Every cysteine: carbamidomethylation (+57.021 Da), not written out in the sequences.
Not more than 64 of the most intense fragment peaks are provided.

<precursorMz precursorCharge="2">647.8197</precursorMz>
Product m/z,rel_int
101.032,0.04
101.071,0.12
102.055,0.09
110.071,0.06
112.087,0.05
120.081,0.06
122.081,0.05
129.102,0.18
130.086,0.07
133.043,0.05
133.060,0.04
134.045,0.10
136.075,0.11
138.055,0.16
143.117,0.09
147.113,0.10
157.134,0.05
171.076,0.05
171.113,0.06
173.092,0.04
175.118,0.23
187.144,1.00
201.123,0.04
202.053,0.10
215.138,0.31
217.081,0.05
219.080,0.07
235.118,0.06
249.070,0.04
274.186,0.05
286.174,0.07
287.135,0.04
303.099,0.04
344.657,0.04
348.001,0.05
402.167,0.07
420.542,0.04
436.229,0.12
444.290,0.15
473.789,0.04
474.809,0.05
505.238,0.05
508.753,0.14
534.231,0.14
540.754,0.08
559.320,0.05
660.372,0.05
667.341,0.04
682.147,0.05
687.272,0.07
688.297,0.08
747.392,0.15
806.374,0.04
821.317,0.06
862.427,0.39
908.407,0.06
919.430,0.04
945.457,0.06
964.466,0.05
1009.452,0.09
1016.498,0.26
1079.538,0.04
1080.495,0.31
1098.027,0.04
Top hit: TIAM[+15.9949]DSTDGLVR (near certain)
Modifications: oxidation on M4; Elemental formula: C52H91N15O21S; Calculated monoisotopic mass: 1293.6235 Da; Bonds covered: 9 of 11; Source protein: ATP synthase subunit beta (AXG93_1502s1050, A0A176WFE7); Organism: Marchantia polymorpha; Stretches of unproven order: T1-I2, G9-L10
Peaks accounted for: y1 175.118; y2 274.186; y4 444.290; y5 559.320; y6 660.372; y7 747.392; y8 862.427; y9 1009.452; y9²⁺ 505.238; y10 1080.495; y10²⁺ 540.754; b2 215.138; b3 286.174; y9-CH4SO 945.457; y10-CH4SO 1016.498; y10-CH4SO²⁺ 508.753; a2 187.144; int. GL-CO 143.117; int. GL 171.113; int. TD 217.081; int. AM[+15.9949] 219.080; Imm-R-NH3 112.087

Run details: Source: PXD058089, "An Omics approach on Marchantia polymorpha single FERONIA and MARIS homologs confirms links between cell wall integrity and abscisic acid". Origin (species): Marchantia polymorpha. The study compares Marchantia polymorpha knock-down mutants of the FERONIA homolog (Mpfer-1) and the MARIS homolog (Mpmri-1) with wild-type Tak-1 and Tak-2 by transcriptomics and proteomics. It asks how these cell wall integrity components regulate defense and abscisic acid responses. The sample: run type: fraction series; material: thallus with rhizoids; pooled conditions: Tak-1, Tak-2, Mpfer-1, Mpmri-1; extract: strong cation exchange fractionation; fraction: SCX fraction 6. The sample was digested using trypsin. The measurements used Q Exactive Plus as the mass spectrometer and HCD for fragmentation.